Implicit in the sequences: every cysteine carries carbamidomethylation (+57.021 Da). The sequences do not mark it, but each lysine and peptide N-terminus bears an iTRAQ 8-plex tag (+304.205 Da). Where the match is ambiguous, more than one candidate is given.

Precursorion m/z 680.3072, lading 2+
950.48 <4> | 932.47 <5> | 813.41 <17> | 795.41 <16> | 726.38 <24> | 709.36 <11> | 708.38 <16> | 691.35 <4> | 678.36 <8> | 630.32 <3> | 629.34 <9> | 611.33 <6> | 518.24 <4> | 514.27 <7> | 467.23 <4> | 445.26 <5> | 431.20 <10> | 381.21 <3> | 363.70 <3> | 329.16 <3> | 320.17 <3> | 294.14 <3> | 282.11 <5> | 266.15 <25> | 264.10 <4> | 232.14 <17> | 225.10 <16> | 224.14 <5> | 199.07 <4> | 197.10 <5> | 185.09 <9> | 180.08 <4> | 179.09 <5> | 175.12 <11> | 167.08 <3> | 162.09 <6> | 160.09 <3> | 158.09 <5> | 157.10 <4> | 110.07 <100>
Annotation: no assignments
Peptide candidates: no peptide assigned
Precursor neutral mass: 1358.600 Da

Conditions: This one is from Phaeodactylum tricornutum. Trypsin digestion, iTRAQ 8-plex labelling, fractionation, IMAC phosphopeptide enrichment for phospho runs, LC-MS/MS on LTQ Orbitrap Velos or Velos Pro. Conditions of this sample: material: cells; fraction: fraction 2. Spectra from LTQ Orbitrap Velos.